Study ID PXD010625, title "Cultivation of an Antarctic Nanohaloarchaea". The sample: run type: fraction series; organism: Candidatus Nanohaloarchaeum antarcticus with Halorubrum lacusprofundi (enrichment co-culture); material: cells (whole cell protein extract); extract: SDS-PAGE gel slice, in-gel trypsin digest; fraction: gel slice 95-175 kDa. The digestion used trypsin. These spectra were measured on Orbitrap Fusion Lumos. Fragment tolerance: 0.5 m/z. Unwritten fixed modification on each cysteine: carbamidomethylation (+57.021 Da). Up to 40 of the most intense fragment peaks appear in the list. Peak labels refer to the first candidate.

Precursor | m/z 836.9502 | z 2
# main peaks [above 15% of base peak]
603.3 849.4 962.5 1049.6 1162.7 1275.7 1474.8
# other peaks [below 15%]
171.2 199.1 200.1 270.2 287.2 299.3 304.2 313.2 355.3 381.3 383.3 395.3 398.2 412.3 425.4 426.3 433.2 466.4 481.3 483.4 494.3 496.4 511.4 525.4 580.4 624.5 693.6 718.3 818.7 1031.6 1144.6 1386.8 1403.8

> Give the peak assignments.
171.2  a(2)
199.1  b(2)
270.2  b(3)
287.2  y(2)-NH3
304.2  y(2)
381.3  b(4)-NH3
398.2  b(4)
425.4  y(7)²⁺
433.2  y(3)
483.4  a(5)
494.3  b(5)-NH3
511.4  b(5)
525.4  y(9)²⁺
603.3  y(5)
624.5  b(6)
693.6  b(7)-H2O or y(12)-H2O²⁺
718.3  y(6)
849.4  y(7)
962.5  y(8)
1031.6  y(9)-H2O
1049.6  y(9)
1144.6  y(10)-H2O
1162.7  y(10)
1275.7  y(11)
1386.8  y(12)-NH3
1403.8  y(12)
1474.8  y(13)

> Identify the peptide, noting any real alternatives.
1. VVAQLLSLMDGLEER, probability 99%

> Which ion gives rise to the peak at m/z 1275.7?
m/z 1275.7 is identified as y(11), representing the last 11 residues (LLSLMDGLEER), charge 1+.

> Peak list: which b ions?
b2, b3, b4, b5 and b6.